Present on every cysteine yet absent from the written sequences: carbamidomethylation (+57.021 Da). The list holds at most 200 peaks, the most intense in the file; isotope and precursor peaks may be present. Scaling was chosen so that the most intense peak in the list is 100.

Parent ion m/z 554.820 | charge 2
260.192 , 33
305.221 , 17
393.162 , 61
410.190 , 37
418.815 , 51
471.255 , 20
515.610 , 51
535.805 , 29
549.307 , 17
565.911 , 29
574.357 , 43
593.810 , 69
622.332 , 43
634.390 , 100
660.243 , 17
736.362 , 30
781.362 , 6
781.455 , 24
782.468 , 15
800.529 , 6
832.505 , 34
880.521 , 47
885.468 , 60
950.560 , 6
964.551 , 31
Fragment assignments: y2 +LK at 260.19, y5 +FNI at 634.39, y6 +F at 781.46, y7 +V at 880.52, b6 at 736.36
Match: LDVFFNILK
Confidence: 0.99
Alternatives: none
Formula: C55H85N11O13
Monoisotopic mass: 1107.6328 Da
Protein match: AP-1 complex subunit gamma-1 (APL4, Q12028)
Species: Saccharomyces cerevisiae
Neutral mass: 1107.625 Da

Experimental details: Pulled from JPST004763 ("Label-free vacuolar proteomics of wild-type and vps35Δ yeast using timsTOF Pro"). Species: Saccharomyces cerevisiae. Experimental condition: strain: BY4741; material: isolated vacuoles; genotype: vps35 deletion; time: stationary phase. The peptides come from proteins digested with trypsin. What were the spectra measured on? timsTOF Pro.